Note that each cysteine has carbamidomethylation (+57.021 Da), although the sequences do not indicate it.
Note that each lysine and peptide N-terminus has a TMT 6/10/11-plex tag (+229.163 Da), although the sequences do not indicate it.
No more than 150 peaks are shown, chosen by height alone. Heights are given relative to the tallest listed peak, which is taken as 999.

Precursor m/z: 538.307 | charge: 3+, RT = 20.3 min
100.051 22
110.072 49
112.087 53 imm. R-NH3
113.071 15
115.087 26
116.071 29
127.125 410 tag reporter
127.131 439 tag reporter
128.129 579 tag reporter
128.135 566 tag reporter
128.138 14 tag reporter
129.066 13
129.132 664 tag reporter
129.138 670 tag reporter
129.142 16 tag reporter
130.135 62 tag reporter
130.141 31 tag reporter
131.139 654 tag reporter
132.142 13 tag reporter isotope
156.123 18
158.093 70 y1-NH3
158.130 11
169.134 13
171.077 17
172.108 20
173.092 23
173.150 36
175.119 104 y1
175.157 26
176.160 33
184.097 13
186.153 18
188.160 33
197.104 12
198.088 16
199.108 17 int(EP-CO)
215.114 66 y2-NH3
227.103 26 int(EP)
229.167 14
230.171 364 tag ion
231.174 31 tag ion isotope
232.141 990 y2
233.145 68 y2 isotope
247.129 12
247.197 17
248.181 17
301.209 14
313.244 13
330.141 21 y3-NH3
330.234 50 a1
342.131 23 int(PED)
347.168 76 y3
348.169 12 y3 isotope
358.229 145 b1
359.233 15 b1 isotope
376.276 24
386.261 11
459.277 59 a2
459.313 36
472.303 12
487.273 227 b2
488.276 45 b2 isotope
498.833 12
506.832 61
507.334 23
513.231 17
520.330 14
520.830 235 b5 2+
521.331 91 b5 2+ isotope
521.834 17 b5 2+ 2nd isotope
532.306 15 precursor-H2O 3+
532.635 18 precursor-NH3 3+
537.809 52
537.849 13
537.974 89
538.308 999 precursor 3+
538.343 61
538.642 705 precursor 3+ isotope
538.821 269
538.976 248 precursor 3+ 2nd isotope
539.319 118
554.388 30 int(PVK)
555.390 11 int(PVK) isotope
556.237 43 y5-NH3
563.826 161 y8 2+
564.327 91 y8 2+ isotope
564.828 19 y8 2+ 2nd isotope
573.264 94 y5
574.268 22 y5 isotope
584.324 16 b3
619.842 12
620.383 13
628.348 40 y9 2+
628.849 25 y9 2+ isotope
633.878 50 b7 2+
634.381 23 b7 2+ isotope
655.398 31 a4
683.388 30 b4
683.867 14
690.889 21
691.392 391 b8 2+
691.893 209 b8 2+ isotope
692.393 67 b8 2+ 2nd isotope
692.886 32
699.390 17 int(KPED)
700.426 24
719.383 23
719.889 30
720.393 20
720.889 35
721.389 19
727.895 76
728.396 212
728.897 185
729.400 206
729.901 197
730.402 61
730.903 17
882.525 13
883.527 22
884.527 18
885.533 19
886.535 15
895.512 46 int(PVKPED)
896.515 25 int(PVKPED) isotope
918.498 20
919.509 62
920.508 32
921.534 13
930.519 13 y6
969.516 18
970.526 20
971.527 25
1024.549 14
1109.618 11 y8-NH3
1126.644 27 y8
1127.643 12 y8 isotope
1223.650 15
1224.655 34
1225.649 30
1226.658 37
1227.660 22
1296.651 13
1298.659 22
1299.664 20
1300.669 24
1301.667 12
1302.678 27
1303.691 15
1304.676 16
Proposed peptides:
1. QEPVKPEDGR	0.99
Modified residues: only the fixed ones
Chemical formula: C64[13C]8H119N17[15N]2O22
Matched intensity: 77%
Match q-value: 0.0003
Organism: Oreochromis niloticus
Observed mass: 1611.899 Da

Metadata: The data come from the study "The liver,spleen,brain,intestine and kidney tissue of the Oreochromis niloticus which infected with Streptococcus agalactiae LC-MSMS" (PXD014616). Sampled organism(s): Oreochromis niloticus niloticus. Conditions of this sample: fraction: 5. For digestion, trypsin was used. MS/MS on Q Exactive, fragmentation by HCD.